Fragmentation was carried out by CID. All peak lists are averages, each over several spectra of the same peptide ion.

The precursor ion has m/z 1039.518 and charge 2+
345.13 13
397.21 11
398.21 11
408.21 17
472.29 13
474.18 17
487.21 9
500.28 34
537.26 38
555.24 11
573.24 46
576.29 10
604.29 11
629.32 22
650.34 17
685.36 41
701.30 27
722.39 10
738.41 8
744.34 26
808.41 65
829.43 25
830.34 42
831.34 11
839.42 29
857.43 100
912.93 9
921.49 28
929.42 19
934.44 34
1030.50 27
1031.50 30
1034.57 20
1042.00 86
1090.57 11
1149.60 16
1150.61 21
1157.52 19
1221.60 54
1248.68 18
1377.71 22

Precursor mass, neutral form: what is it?
2077.021 Da [(m/z − 1.00728) × 2].

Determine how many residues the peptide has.
Number of residues: 19.

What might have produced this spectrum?
SAGEEVQEVDIISAIEFNK (confidence 99%)

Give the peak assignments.
408.21 [y3]; 537.26 [y4]; 650.34 [y5]; 808.41 [y7]; 921.49 [y8]; 1034.57 [y9]; 1149.60 [y10]; 1248.68 [y11]; 1377.71 [y12]; 345.13 [b4]; 474.18 [b5]; 573.24 [b6]; 701.30 [b7]; 830.34 [b8]; 929.42 [b9]; 1157.52 [b11]; 555.24 [b6-18]; 1030.50 [prec-18(2+)]; 831.34 [b8+i]; 1150.61 [y10+i]

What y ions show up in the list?
y3, y4, y5, y7, y8, y9, y10, y11 and y12.